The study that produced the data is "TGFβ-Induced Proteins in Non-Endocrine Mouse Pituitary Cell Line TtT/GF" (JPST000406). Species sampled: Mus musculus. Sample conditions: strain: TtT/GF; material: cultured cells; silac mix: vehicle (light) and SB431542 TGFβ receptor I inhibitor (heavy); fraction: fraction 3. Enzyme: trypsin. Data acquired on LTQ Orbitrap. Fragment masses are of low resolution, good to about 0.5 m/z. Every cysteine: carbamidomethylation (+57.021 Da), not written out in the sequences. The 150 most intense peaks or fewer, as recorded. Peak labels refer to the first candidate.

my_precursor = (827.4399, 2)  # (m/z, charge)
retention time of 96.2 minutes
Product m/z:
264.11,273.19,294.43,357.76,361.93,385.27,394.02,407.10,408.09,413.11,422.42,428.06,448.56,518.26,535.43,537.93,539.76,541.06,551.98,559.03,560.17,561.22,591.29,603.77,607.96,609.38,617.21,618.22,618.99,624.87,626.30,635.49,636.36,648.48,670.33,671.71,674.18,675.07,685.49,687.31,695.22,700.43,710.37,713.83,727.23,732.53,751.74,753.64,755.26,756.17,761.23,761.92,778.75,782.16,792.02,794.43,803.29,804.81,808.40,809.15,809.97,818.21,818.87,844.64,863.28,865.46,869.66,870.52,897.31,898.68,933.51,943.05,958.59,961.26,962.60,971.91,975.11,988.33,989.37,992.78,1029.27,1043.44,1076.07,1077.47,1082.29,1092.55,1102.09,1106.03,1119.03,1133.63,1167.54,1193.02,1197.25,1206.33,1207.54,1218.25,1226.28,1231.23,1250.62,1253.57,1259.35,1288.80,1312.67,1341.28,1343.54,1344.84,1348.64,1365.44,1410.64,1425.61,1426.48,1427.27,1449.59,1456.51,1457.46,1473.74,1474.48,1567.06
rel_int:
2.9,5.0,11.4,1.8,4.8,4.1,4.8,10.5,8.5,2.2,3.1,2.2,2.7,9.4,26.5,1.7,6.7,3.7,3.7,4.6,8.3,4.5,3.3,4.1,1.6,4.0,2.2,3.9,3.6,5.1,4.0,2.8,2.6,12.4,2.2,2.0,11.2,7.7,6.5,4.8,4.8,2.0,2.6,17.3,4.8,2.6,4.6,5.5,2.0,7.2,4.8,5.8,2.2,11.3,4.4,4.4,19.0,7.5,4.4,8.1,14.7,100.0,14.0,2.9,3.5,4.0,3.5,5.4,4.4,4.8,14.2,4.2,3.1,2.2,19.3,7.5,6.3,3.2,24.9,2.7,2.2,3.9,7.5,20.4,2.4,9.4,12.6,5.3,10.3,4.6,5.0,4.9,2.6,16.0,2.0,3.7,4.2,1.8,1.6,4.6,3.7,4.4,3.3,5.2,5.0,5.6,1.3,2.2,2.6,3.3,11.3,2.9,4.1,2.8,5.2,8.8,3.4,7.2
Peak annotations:
  294.43 y2 +LR(+6)
  407.10 y3 +L
  535.43 y4 +Q
  648.48 y5 +L
  962.60 y7 +QW
  1077.47 y8 +D
  1206.33 y9 +E
  1426.48 y11 +GY
  713.83 y11++
  1473.74 b12
  518.26 y4-NH3
  560.17 b5-NH3
  674.18 b6-H2O
  803.29 b7-NH3
  988.33 b8-H2O
  989.37 b8-NH3
  1343.54 b11-NH3
  818.21 precursor-H2O++
Interpretation: QVGYEDQWLQLLR(+6)
ID confidence: 99%
Elemental formula: C69[13C]6H114N20O22
Calculated mass: 1652.8618 Da
Intensity explained: 42%
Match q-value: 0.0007
Organism: Mus musculus